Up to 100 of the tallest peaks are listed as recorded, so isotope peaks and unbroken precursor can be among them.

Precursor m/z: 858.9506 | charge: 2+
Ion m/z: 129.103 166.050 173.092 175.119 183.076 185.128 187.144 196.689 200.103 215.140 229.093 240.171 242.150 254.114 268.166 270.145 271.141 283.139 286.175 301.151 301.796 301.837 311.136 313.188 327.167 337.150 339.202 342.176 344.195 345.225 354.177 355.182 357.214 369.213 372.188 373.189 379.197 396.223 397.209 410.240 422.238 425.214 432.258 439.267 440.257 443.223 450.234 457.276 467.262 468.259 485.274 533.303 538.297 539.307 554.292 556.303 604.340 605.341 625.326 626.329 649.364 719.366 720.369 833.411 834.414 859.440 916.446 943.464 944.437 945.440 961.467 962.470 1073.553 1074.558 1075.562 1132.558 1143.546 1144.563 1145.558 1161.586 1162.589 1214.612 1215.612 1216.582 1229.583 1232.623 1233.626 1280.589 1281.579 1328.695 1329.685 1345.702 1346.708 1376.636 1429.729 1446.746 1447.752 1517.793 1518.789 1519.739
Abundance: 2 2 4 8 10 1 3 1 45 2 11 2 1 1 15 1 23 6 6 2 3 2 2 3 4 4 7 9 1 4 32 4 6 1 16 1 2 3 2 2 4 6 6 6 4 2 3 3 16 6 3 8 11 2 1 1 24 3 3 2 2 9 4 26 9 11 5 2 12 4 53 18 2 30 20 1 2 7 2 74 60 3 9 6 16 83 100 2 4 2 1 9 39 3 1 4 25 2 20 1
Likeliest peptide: AQATIASLQNDATSGLR
Certainty: 99%
Mods: none
Calculated monoisotopic mass: 1715.8802 Da
Mass error: +3.7 ppm
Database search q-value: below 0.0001
Observed mass: 1715.887 Da
Order taken from the database: A1-Q2, G15-L16
Matched peaks:
1233.626 → y12 13C
1232.623 → y12
1161.586 → y11
1162.589 → y11 13C
961.467 → y9
200.103 → b2
354.177 → b4-H2O
1074.558 → y10
833.411 → y8
604.340 → y6
271.141 → b3
1075.562 → y10 13C
962.470 → y9 13C
467.262 → b5-H2O
372.188 → b4
268.166 → int(ATI-H2O)
944.437 → y9-NH3
538.297 → b6-H2O
183.076 → b2-NH3
834.414 → y8 13C
1345.702 → y13
719.366 → y7
175.119 → y1
533.303 → y5
1144.563 → y11-NH3
283.139 → int(QAT-H2O)
357.214 → int(ATIA)
432.258 → y4
286.175 → int(ATI)
720.369 → y7 13C
945.440 → y9-NH3 13C
1446.746 → y14
345.225 → y3
173.092 → int(AT)
355.182 → b4-H2O 13C
605.341 → y6 13C
625.326 → b7-H2O
457.276 → a5
187.144 → int(TI-CO)
485.274 → b5
1214.612 → y12-H2O
215.140 → int(TI)
626.329 → b7-H2O 13C
1517.793 → y15
1328.695 → y13-NH3
443.223 → int(SLQN)
301.151 → int(QAT)
943.464 → y9-H2O
1145.558 → y11-NH3 13C
556.303 → b6
1429.729 → y14-NH3
242.150 → int(LQ)
373.189 → b4 13C
185.128 → int(IA)
254.114 → b3-NH3
344.195 → a4

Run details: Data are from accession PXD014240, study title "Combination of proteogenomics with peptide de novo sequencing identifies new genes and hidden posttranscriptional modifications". In terms of species, the sample is from Sordaria macrospora. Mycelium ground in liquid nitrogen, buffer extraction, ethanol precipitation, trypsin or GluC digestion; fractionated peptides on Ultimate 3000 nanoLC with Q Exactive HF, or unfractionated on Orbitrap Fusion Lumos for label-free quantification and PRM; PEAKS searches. The sample: strain: R19027 (wild type); genotype: wild type; genome: PRJNA391581; material: mycelium; time: 7 days; medium: BMM liquid medium; method: trypsin digestion, pH 8. Digested with trypsin.